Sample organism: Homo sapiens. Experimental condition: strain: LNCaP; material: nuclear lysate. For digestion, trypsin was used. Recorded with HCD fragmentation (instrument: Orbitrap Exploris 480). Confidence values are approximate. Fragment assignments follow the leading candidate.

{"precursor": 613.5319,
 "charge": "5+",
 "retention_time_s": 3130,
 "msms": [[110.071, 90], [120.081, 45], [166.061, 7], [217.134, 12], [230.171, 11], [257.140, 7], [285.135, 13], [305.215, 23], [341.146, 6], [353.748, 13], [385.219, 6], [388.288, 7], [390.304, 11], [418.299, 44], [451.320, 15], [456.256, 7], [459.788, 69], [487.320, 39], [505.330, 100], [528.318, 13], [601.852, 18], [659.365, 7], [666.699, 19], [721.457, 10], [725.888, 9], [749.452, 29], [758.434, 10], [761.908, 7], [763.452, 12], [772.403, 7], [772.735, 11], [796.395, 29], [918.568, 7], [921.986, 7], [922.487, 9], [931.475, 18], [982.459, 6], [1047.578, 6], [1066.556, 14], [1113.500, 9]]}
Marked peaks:
505.330 → b2
110.071 → immonium H
459.788 → y5^2
120.081 → immonium F
418.299 → b1
487.320 → b2-H2O
749.452 → b4
305.215 → tag ion
666.699 → y14^3
931.475 → b14^2
601.852 → y7^2
451.320 → y1
1066.556 → b7
285.135 → internal FH
528.318 → y6^2
353.748 → y3^2
772.735 → y17^3 iso1
390.304 → a1
721.457 → a4
725.888 → b10^2
456.256 → internal ADIR
659.365 → y8^2
257.140 → internal FH-CO
772.403 → y17^3
918.568 → y5
341.146 → internal PQD
385.219 → internal DIR
Matches: {"[+304.2071]-LSPFMADIRDAPQDFHPDRVK[+304.2071]": "confident, 99%"}
Calculated monoisotopic mass: 3062.6257 Da
Intensity explained: 83%
Bond coverage: 11 of 20
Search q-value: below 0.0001
Source protein: Filamin-A (FLNA, P21333)
Location: 656-676
Protein's organism: Homo sapiens
Observed mass: 3062.623 Da